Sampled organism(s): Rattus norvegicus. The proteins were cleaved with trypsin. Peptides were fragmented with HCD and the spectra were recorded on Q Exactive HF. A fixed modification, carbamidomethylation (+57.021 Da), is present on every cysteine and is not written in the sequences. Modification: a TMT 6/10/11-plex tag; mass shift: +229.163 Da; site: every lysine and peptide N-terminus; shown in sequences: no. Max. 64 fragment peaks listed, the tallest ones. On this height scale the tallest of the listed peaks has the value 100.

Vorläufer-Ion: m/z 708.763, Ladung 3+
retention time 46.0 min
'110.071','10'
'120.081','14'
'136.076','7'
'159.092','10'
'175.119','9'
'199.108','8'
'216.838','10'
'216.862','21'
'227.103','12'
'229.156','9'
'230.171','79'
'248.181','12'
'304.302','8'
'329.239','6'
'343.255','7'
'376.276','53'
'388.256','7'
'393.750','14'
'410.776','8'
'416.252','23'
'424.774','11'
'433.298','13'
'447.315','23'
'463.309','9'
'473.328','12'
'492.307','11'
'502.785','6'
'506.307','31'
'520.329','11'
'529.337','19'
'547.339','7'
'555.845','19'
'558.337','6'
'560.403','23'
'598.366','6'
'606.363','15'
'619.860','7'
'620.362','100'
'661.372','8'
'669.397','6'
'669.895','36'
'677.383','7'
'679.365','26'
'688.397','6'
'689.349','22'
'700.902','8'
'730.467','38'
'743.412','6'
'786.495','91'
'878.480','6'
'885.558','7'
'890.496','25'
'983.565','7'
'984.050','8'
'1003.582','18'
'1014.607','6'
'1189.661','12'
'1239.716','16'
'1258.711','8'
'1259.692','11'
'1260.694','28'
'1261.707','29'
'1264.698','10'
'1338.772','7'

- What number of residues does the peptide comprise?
  Number of residues: 12.

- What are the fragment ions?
  120.08 imm(F); 136.08 imm(Y); 199.11 internal-PE-CO; 227.10 internal-PE; 230.17 whole tag; 376.28 y1; 393.75 y5++; 424.77 b3++; 447.32 y2; 506.31 b4++; 555.85 b5++; 560.40 y3; 620.36 b6++; 669.90 b7++; 786.50 y5; 885.56 y6; 1014.61 y7; 1239.72 b6; 1338.77 b7

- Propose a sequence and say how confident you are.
  KNFYVEVPELAK (confidence 0.99)

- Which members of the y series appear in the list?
  y1, y2, y3, y5, y6 and y7.

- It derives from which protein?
  Probable ATP-dependent RNA helicase DDX46 (Ddx46, Q62780), residues 333 to 344.

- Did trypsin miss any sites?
  1 altogether: after K1.